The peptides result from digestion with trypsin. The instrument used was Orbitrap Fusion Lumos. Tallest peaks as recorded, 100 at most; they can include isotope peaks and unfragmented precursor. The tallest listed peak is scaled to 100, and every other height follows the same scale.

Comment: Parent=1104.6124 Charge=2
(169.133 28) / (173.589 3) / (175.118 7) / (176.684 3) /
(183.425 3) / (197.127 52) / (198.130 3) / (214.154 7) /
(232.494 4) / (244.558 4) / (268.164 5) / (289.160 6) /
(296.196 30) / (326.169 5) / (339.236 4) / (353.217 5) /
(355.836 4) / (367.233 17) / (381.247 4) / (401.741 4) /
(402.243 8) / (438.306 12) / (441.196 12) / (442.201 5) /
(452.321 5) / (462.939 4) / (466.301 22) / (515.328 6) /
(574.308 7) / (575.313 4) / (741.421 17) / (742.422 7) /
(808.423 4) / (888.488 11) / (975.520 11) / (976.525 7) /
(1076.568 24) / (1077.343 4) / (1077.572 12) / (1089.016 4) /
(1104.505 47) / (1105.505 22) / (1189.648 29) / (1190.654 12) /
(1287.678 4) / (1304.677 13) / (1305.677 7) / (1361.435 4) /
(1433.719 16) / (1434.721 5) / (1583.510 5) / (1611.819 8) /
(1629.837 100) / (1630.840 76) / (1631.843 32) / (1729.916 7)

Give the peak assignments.
PV-CO internal: 169.133
y1: 175.118
PV internal: 197.127
PV internal isotope: 198.130
GIP internal: 268.164
y3: 289.160
PVV internal: 296.196
PVE internal: 326.169
GIPV internal: 367.233
b4: 381.247
y4: 402.243
PVED internal: 441.196
PVED internal isotope: 442.201
y5: 515.328
y7: 741.421
y7 isotope: 742.422
y8: 888.488
y9: 975.520
y9 isotope: 976.525
y10: 1076.568
y10 isotope: 1077.572
y11: 1189.648
y11 isotope: 1190.654
y12: 1304.677
y12 isotope: 1305.677
y13: 1433.719
y13 isotope: 1434.721
y15-H2O: 1611.819
y15: 1629.837
y15 isotope: 1630.840
y15 2nd isotope: 1631.843

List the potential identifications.
1. LGIPVVPVEDITSFPEILGGR: high